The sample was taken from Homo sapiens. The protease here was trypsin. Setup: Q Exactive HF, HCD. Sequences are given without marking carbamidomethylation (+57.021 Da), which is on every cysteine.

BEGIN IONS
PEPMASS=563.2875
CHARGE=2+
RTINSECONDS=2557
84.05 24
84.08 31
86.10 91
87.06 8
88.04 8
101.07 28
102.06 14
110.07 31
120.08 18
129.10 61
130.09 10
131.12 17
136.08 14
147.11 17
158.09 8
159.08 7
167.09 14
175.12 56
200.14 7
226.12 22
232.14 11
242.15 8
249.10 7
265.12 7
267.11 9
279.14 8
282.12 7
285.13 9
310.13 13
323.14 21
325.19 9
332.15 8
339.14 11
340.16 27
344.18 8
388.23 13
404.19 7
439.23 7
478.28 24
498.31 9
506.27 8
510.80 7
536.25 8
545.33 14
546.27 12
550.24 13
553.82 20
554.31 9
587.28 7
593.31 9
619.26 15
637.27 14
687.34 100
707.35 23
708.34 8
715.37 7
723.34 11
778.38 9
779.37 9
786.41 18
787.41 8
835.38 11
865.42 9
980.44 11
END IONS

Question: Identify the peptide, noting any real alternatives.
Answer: NPQVPSDGGVR (prob. 99%)

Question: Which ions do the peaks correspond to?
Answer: 175.12 (y(1)); 388.23 (y(4)); 687.34 (y(7)); 344.18 (y(7) 2+); 786.41 (y(8)); 506.27 (y(10) 2+); 340.16 (b(3)); 439.23 (b(4)); 158.09 (y(1)-NH3); 323.14 (b(3)-NH3); 87.06 (a(1)); 325.19 (internal PQV); 84.05 (imm Q-NH3); 88.04 (imm D); 101.07 (imm Q)

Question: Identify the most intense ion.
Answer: The m/z 687.34 peak is y(7), meaning the last 7 residues (PSDGGVR), charge 1+.